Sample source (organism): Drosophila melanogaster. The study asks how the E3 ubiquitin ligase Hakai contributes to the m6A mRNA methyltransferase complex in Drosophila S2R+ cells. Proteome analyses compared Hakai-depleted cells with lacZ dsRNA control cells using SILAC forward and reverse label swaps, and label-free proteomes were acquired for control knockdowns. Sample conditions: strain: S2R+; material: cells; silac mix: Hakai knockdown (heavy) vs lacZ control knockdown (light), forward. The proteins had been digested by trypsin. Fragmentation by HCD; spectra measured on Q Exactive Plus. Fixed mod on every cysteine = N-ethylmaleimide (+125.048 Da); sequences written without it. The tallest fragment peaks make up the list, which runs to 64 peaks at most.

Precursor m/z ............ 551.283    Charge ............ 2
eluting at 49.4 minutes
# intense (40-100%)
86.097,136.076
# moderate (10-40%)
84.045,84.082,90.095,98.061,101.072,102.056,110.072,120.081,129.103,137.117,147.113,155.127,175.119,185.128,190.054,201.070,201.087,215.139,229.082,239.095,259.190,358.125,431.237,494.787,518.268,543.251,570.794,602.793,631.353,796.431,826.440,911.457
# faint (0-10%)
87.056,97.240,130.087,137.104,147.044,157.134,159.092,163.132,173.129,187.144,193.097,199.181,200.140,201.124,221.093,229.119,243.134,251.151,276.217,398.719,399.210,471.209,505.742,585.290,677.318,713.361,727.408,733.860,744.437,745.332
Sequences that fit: {"(ac)-GEEILSGAQR": 0.85}
Mods: acetylation on the N-terminus; Molecular formula: C45H76N14O18; Theoretical neutral mass: 1100.5462 Da; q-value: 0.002; Order not shown by the fragments: G1-E2, G7-Q9
Identified fragments: imm. E-H2O = 84.045; imm. L/I = 86.097; imm. Q = 101.072; imm. E = 102.056; y1 = 175.119; a2 = 201.087; b2 = 229.082; b3 = 358.125; y4 = 431.237; b4 = 471.209; y5 = 518.268; y6 = 631.353; y7-NH3 = 727.408; y7 = 744.437